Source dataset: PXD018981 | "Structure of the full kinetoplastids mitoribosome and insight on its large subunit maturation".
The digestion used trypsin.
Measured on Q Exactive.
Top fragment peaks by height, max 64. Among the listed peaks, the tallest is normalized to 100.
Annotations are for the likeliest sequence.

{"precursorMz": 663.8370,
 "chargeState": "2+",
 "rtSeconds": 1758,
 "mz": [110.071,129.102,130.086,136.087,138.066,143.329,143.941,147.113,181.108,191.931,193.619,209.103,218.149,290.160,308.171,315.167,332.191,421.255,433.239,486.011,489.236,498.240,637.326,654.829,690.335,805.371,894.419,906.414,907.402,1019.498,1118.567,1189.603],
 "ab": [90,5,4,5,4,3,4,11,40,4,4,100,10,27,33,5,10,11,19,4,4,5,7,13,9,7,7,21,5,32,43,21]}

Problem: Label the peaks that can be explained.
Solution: y1 +K = 147.113 | y2 +A = 218.149 | y3 +N = 332.191 | y4 +T = 433.239 | y6 +QE = 690.335 | y7 +D = 805.371 | y8 +T = 906.414 | y9 +I = 1019.498 | y10 +V = 1118.567 | y11 +A = 1189.603 | b2 +HA = 209.103 | b3 +V = 308.171 | b4 +I = 421.255 | b6 +TD = 637.326 | b9 2+ +QET = 498.240 | y1-H2O = 129.102 | y1-NH3 = 130.086 | y3-NH3 = 315.167 | b3-H2O = 290.160 | b9-H2O 2+ = 489.236 | a2 = 181.108 | p-H2O 2+ = 654.829 | imm(H) = 110.071

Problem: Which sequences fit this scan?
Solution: HAVITDQETNAK (high, 99%)

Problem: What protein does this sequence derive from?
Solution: Putative 2-oxoglutarate dehydrogenase subunit (C3747_9g293, A0A2V2XGN7, Trypanosoma cruzi), residues 666 to 677; number of other genes with the same peptide: 3.

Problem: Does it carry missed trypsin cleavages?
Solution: None present.